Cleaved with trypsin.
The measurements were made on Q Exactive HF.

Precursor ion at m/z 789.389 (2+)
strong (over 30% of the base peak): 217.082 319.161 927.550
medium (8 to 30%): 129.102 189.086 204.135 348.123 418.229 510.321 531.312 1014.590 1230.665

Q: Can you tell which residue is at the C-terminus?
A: Lysine, symbol K.

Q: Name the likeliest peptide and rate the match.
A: SEMSESPVTVIVN[+0.9840]GK, probability 0.99

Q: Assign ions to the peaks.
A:
129.10 → y1-H2O
189.09 → a2
204.14 → y2
217.08 → b2
319.16 → y3
348.12 → b3
418.23 → y4
531.31 → y5
927.55 → y9
1014.59 → y10
1230.67 → y12

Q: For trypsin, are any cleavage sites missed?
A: No missed sites.

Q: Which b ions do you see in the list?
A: b2 and b3.

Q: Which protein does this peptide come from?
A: SPFH domain-containing protein (PWF71_03425, A0AAJ5VCI7, Microbacterium maritypicum), residues 66 to 80 (not unique: other genes encoding it, 3).